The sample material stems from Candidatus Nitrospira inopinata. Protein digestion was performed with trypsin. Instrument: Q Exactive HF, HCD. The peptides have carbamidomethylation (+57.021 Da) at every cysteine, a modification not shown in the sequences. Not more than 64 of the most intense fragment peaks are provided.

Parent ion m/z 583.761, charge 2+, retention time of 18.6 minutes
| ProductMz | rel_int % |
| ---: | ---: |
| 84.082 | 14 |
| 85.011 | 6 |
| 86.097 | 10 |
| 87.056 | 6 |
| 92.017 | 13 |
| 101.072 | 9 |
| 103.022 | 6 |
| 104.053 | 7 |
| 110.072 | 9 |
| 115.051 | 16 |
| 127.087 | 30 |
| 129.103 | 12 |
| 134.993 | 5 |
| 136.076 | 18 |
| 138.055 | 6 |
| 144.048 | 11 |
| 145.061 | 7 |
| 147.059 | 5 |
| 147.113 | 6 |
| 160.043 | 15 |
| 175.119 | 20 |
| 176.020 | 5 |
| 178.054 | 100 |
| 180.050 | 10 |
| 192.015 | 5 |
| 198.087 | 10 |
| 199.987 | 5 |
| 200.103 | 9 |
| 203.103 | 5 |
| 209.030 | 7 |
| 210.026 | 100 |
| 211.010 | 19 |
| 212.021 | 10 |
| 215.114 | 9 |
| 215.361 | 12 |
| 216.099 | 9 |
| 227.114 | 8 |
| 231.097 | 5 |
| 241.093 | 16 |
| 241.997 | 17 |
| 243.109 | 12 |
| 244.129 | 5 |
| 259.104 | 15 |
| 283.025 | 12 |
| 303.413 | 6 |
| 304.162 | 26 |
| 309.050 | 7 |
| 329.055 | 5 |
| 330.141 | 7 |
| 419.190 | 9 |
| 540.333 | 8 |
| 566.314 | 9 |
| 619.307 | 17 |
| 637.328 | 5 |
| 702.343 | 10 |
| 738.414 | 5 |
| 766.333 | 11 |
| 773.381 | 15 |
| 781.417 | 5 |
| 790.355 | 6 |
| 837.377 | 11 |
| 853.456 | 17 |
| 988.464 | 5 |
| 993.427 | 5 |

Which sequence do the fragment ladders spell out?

The precursor has m/z 583.761 and charge 2+, which gives a neutral mass of 1165.507 Da.

y ladder as read from the C-terminus, with water plus a proton (19.018) as the base:
y1 175.119: +156.101 = R
y2 304.162: +129.043 = E
y3 419.190: +115.028 = D
y5 619.307: +200.117 = a gap consistent with L/I + S, or T + V
y6 766.333: +147.026 = M(+15.99)
y7 837.377: +71.044 = A
From the final y ion to the whole peptide (MH+): 329.14 = a gap, not read here

The b-ion series, read from the N-terminus, with a start of 1.007 (one proton):
b 115.051: +114.044 = perhaps N, or G + G
b 259.104: +144.053 = a gap consistent with G + S
b 330.141: +71.037 = A

So far the sequence reads [114.044 Da][144.053 Da]AAM[+15.9949][200.117 Da]DER, with masses in place of the unread parts.

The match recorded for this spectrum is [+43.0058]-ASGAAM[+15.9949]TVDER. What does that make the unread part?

Gap 114.044 -> [+43.0058]-A (114.043)
Gap 144.053 -> SG (144.053)
Gap 200.117 -> TV (200.116)
Peptide mass: 1165.503 Da (calculated).

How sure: 85%
Peak annotations: a1 = 87.056, imm(M) = 104.053, b1 = 115.051, y1 = 175.119, b3-H2O = 241.093, b3 = 259.104, y2 = 304.162, b4 = 330.141, y3 = 419.190, y5 = 619.307, y6-CH4SO = 702.343, y6 = 766.333, y7-CH4SO = 773.381, y7 = 837.377